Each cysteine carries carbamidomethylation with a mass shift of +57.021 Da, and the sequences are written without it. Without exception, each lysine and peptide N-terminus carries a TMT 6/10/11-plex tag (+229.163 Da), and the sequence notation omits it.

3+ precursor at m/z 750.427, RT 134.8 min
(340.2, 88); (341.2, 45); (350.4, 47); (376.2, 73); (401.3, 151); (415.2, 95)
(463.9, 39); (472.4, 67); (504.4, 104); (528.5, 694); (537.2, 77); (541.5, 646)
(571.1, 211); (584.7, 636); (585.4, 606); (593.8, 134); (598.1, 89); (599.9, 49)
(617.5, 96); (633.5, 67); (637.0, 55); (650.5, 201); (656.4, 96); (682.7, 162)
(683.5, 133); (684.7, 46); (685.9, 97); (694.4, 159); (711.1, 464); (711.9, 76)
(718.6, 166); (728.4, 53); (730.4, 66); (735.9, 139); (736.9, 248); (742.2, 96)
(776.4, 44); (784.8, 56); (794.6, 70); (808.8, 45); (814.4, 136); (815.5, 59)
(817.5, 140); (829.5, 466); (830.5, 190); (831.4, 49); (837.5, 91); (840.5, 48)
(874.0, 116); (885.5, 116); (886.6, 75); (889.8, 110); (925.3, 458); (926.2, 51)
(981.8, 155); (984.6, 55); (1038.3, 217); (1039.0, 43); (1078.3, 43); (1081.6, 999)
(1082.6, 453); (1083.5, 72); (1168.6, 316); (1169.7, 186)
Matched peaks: [(350.4, "y_6²⁺"), (401.3, "y_3"), (415.2, "b_5²⁺"), (463.9, "b_6²⁺"), (472.4, "y_4"), (528.5, "b_7²⁺"), (541.5, "y_10²⁺"), (584.7, "b_8²⁺"), (598.1, "y_11²⁺"), (633.5, "b_9²⁺"), (682.7, "b_10²⁺"), (711.1, "y_13²⁺"), (718.6, "b_11²⁺"), (814.4, "y_7"), (815.5, "y_7 13C"), (829.5, "b_5"), (830.5, "b_5 13C"), (885.5, "y_8"), (886.6, "y_8 13C"), (889.8, "b_14²⁺"), (925.3, "b_15²⁺"), (981.8, "b_16²⁺"), (984.6, "y_9"), (1038.3, "b_17²⁺"), (1081.6, "y_10"), (1082.6, "y_10 13C"), (1168.6, "b_8"), (1169.7, "b_8 13C")]
Proposed peptides: {"HAPFFPELPVADQVALLR": 0.99}
PTMs: only the fixed ones
Elemental formula: C104[13C]4H166N25[15N]O26
Calculated monoisotopic mass: 2248.2571 Da
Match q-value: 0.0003
Protein match: Nuclear receptor subfamily 2 group F member 6 (NR2F6, P10588)
Residues: 219-236
Species: Homo sapiens
Precursor neutral mass: 2248.259 Da

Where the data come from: The sample was sourced from Homo sapiens. Experimental condition: fraction: 18. The protein sample was treated with trypsin for digestion. Instrument: Orbitrap Fusion Lumos; fragmentation: CID. Fragment tolerance: 0.5 m/z.